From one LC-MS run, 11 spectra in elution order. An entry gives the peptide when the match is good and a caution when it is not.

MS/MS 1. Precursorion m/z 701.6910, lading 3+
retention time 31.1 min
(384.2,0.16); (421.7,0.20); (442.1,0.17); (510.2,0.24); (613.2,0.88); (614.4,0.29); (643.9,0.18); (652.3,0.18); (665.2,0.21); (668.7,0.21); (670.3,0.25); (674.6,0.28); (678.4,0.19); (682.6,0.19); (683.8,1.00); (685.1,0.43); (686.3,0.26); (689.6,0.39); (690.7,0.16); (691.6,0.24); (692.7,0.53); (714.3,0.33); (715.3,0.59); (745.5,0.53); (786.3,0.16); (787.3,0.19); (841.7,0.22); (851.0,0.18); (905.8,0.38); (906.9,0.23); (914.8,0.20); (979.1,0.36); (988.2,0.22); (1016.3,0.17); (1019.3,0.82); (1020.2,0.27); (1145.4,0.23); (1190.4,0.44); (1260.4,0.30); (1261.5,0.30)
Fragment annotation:
y5	613.2
y6 +T	714.3
y7++ +K	421.7
b7	787.3
b10 +TEQ	1145.4
b11 +D	1260.4
b13++ +KT	745.5
b16++ +PLQ	914.8
Candidate peptides:
  IRDQ(+0.98)MAATEQDKTPLQQK with an M+1 precursor (35%)
  something unlisted (65%)
Precursor neutral mass: 2102.051 Da (M+1 peak)

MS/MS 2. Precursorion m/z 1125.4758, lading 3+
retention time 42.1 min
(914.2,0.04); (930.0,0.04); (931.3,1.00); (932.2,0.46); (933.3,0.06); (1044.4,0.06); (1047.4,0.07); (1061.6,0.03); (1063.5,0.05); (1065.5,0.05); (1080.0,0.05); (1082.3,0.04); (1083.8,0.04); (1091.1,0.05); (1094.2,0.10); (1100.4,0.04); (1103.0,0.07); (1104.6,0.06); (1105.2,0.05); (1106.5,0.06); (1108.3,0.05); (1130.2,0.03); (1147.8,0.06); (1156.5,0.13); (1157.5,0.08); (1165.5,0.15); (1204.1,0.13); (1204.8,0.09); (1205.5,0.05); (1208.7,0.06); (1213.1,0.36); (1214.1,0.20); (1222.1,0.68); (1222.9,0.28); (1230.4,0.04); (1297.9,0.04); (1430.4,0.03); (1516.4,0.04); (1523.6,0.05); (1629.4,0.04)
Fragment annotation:
y9	931.3
y10 +I	1044.4
y12 +DA	1230.4
b11	1047.4
b23++	1165.5
b24++ +I	1222.1
b23-H2O++ or a12	1156.5
Candidate peptides:
  EAEGEGNTGSDHQSTELDGTQDAIPAGDESEAR with an M+1 precursor (85%)
  something unlisted (15%)
Precursor neutral mass: 3373.406 Da (M+1 peak) | Order not fixed by the main ion series: E1-D11, H12-Q21, D22-A23, P25-R33

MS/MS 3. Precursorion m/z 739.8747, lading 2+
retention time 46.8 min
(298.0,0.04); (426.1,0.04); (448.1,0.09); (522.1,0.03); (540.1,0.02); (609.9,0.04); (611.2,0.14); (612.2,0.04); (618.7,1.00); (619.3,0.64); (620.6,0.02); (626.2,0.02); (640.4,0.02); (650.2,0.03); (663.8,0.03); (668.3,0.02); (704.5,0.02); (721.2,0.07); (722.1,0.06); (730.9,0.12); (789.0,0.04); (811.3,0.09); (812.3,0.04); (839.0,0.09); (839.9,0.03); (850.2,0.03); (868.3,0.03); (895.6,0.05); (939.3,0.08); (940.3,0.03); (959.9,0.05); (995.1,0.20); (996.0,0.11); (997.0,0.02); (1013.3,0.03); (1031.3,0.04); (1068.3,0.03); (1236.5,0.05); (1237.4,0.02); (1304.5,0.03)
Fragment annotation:
y3 +C(+57.02)IR	448.1
y4 +Y	611.2
y6 +AE	811.3
y8 +KQ(+0.98)	1068.3
y10 +PA	1236.5
y10++	618.7
b6	668.3
b8 +AE	868.3
b9 +Y	1031.3
b11 +C(+57.02)I	1304.5
b5-NH3	522.1
b6-H2O	650.2
b7-H2O	721.2
b9-H2O	1013.3
a6	640.4
precursor-H2O++	730.9
y4 isotope	612.2
y6 isotope	812.3
y10 isotope	1237.4
Candidate peptides:
  ELPAKQ(+0.98)AEYC(+57.02)IR (65%)
  something unlisted (35%)
Precursor neutral mass: 1477.735 Da

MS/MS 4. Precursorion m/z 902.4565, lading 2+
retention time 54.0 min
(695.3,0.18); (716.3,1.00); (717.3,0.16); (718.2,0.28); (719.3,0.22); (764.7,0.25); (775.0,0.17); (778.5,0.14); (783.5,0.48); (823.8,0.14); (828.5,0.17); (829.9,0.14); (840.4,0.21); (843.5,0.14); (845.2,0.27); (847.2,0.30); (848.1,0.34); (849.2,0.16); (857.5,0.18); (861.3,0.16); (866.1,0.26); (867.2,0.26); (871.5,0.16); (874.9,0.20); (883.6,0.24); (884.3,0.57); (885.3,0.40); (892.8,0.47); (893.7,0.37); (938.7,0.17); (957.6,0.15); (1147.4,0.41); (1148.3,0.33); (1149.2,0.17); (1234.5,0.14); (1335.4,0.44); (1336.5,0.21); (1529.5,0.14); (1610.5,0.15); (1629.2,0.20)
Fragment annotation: none
Candidate peptides: no reliable match
Precursor neutral mass: 1802.898 Da

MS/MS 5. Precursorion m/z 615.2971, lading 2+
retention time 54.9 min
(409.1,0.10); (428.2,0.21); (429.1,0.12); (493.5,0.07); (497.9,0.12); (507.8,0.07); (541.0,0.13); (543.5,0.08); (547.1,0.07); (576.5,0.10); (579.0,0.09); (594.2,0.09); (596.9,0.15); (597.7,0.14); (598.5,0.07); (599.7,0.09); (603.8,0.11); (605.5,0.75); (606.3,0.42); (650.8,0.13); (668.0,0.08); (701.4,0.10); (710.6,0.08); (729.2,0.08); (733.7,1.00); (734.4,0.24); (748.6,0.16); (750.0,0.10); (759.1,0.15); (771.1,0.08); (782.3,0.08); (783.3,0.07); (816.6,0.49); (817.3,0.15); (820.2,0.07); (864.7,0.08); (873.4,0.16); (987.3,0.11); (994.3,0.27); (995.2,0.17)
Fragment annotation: none
Candidate peptides: unknown
Precursor neutral mass: 1228.580 Da

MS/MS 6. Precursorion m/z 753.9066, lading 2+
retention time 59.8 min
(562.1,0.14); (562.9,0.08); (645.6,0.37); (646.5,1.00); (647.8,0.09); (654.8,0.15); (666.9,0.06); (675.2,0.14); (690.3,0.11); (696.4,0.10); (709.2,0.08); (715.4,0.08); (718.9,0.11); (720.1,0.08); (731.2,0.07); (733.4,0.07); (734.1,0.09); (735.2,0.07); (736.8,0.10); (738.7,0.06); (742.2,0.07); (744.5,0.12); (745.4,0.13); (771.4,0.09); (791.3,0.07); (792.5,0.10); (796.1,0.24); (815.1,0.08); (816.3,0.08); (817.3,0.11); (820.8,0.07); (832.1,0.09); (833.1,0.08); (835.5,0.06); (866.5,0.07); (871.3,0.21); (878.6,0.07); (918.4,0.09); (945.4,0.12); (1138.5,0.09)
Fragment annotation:
y5	562.1
y6 +L	675.2
y8 +AA	817.3
y9 +T	918.4
y11 +GY	1138.5
y13++ +VA	654.8
b7	690.3
b10 +AAL	945.4
Candidate peptides:
  VVVAGYTAALNCAVR (70%)
  something unlisted (30%)
Precursor neutral mass: 1505.799 Da

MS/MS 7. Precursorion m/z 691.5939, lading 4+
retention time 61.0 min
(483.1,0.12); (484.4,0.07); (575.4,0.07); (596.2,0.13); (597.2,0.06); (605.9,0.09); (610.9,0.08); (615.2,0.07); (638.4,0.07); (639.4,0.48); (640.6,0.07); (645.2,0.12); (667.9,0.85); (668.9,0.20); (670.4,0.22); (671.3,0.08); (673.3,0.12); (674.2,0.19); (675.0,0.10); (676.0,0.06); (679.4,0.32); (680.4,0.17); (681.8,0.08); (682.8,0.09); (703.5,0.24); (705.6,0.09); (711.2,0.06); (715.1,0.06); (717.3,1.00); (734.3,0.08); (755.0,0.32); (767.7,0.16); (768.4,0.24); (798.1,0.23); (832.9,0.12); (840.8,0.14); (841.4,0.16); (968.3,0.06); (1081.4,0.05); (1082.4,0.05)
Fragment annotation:
y10++	575.4
y11++ +A	610.9
y12++ +G	639.4
y13++ +G	667.9
y14++ +A	703.5
y15++ +E	767.7
y16++ +E	832.9
y18+++ +RL	645.2
y20+++ +SE	717.3
y21+++ +I	755.0
y22+++ +E	798.1
b11++	679.4
b12++ +A	715.1
b8-H2O	968.3
b9-H2O	1081.4
b13-H2O++	734.3
Candidate peptides:
  ELEEISERLEEAGGATSAQIEMNKK with an M+1 precursor (90%)
Precursor neutral mass: 2762.346 Da (M+1 peak) | Order not fixed by the main ion series: E1-E3, S6-E7, R8-L9, T16-K25

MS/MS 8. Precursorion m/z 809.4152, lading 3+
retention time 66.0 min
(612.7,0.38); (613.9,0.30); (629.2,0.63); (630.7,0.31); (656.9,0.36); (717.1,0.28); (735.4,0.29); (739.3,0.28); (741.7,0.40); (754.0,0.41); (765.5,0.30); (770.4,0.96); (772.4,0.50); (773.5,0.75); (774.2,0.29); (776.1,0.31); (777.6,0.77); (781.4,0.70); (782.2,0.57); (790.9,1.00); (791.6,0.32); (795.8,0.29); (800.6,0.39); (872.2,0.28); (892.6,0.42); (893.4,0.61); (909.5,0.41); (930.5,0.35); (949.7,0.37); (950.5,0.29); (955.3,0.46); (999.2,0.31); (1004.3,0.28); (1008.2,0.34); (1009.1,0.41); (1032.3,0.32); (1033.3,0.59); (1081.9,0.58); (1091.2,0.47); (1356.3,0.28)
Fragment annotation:
y7	781.4
y8 +Q	909.5
y15++	893.4
y16++ +L	949.7
y17++ +V	999.2
b8	770.4
Candidate peptides:
  GGSVQVLEDQELTC(+57.02)QPEPLVVK with an M+1 precursor (65%)
  something unlisted (35%)
Precursor neutral mass: 2425.224 Da (M+1 peak)

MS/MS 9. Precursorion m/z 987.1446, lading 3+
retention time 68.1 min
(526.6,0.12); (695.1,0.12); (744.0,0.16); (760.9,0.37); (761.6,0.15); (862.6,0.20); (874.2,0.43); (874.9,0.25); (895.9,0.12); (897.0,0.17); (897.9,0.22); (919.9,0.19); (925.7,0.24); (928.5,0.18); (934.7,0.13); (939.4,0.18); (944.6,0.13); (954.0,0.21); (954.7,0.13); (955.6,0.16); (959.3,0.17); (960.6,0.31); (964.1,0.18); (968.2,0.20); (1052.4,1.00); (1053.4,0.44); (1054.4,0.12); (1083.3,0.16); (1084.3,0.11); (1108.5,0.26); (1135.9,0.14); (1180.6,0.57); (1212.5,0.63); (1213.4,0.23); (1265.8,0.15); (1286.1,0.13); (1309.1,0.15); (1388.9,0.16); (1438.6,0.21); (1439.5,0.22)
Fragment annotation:
y8	955.6
y9 +P	1052.4
y9++	526.6
y13++	760.9
y15++ +PE	874.2
y19++	1108.5
y22++ +PEE	1286.1
b9	1083.3
b10 +E	1212.5
b12 +PE	1438.6
b16++	954.0
b20++	1180.6
y9 isotope	1053.4
b9 isotope	1084.3
b10 isotope	1213.4
b12 isotope	1439.5
Candidate peptides:
  FIQPEEPELEPEPEEIPVQEPEPEK with an M+1 precursor (90%)
Precursor neutral mass: 2958.412 Da (M+1 peak) | Order not fixed by the main ion series: F1-Q3, P4-E6, P7-L9, P11-E12, P13-I16, V18-E20, P21-K25

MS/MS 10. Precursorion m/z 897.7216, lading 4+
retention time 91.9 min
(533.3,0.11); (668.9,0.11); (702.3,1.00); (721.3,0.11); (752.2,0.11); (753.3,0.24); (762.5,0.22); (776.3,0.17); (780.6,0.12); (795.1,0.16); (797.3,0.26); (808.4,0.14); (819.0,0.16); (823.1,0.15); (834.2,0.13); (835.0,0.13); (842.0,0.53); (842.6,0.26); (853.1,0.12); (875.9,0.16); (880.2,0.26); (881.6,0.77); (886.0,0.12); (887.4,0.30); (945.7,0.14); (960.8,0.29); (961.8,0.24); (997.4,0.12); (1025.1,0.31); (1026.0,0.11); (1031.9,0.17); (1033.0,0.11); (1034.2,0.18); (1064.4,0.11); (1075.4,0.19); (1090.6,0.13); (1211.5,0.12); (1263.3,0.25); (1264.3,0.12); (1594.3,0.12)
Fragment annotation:
y7	753.3
y18++	1025.1
y22++	1211.5
b16++	834.2
b20++	1031.9
b22+++ +YR	795.1
b30+++	1090.6
y24+++ or y15++	875.9
Candidate peptides:
  SDGLKGLYQGFSVSVQGIIIYRAAYFGVYDTAK with an M+1 precursor (85%)
  something unlisted (15%)
Precursor neutral mass: 3586.857 Da (M+1 peak) | Order not fixed by the main ion series: S1-F11, S12-V15, G17-I20, Y21-R22, A23-F26, G27-D30, T31-K33

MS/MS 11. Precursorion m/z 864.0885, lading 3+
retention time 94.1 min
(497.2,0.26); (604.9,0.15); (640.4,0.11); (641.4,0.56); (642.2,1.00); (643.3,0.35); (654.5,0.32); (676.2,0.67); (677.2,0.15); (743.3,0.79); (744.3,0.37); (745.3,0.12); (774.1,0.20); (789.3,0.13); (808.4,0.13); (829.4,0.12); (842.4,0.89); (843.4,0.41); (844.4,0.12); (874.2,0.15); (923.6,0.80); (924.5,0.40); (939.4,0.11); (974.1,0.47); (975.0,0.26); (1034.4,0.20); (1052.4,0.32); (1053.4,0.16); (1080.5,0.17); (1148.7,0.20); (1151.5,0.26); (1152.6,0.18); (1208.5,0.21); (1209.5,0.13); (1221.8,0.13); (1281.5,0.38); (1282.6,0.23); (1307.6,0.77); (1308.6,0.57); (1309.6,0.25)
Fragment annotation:
y7	789.3
y9 +YQ	1080.5
y11++ +SN(+0.98)	642.2
b9	1151.5
b10 +G	1208.5
b10++	604.9
b11 +V	1307.6
b11++	654.5
y21++ or b21++	1221.8
b9 isotope	1152.6
b10 isotope	1209.5
b11 isotope	1308.6
Candidate peptides:
  FHKQHGRYPGVSN(+0.98)YQVEEDIGK with an M+1 precursor (30%)
  something unlisted (70%)
Precursor neutral mass: 2589.244 Da (M+1 peak)

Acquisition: Digested with trypsin. Fragmented by CID. Fragments were measured at unit resolution, so match them within 0.5 m/z.